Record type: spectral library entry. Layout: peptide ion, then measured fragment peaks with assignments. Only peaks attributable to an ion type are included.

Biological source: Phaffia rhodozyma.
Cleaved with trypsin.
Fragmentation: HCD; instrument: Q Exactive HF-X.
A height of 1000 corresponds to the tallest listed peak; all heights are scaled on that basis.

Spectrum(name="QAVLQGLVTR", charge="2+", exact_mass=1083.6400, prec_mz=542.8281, mz_values=[158.092, 175.119, 182.093, 200.103, 282.145, 299.171, 533.822, 545.340, 673.399, 786.483, 885.551], intensity_values=[280, 1000, 236, 261, 128, 255, 786, 607, 526, 477, 388], assignment=["y1-NH3+", "y1+", "b2-H2O+", "b2+", "b3-NH3+", "b3+", "precursor-H2O++", "y5+", "y6+", "y7+", "y8+"])
Probability correct: 99%

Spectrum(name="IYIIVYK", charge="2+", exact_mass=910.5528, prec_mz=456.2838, mz_values=[129.102, 130.086, 136.076, 147.113, 249.159, 277.154, 292.165, 310.176, 326.243, 390.239, 409.244, 522.334, 635.412, 798.478], intensity_values=[593, 321, 1000, 542, 995, 445, 104, 644, 174, 241, 340, 226, 473, 354], assignment=["y1-H2O+", "y1-NH3+", "immonium Y", "y1+", "a2+", "b2+", "y2-H2O+", "y2+", "int. IIV", "b3+", "y3+", "y4+", "y5+", "y6+"])
Probability correct: 99%